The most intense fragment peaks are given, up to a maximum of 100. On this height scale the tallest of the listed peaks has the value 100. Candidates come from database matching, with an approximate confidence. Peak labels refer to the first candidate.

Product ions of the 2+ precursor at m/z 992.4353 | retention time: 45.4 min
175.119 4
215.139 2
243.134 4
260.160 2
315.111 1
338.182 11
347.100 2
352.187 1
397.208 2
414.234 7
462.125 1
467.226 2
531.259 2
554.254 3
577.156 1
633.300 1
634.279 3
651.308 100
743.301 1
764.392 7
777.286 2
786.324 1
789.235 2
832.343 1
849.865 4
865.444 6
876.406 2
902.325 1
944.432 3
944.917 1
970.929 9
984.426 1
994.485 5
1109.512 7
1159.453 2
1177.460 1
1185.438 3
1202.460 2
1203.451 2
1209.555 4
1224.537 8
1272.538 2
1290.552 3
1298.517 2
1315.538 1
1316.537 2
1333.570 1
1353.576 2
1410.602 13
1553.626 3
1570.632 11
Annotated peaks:
175.119: y1
338.182: y2
467.226: y3
554.254: y4
651.308: y5
764.392: y6
865.444: y7
994.485: y8
1109.512: y9
1224.537: y10
1353.576: y11
1410.602: y12
1570.632: y13
849.865: y14++
414.234: b3
633.300: y5-H2O
634.279: y5-NH3
397.208: b3-NH3
743.301: b6-NH3
1202.460: b10-H2O
1203.451: b10-NH3
1315.538: b11-H2O
1316.537: b11-NH3
215.139: internal TI
347.100: internal C(+57.02)GE
Possible identities:
1. (+43.01)-LEKC(+57.02)GEDDETIPSEYR: 99%
Calculated monoisotopic mass: 1982.8528 Da | Share of listed intensity explained: 78% | Backbone bonds with an ion: 14 of 15 | Protein: Calpastatin (CAST, P20810) | Protein positions: 325-340 | Organism: Homo sapiens | Precursor neutral mass: 1982.856 Da | Order taken from the database: L1-E2

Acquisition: The biological material was derived from Homo sapiens. Conditions of this sample: strain: LoVo. For digestion, trypsin was used. Fragmentation type: HCD.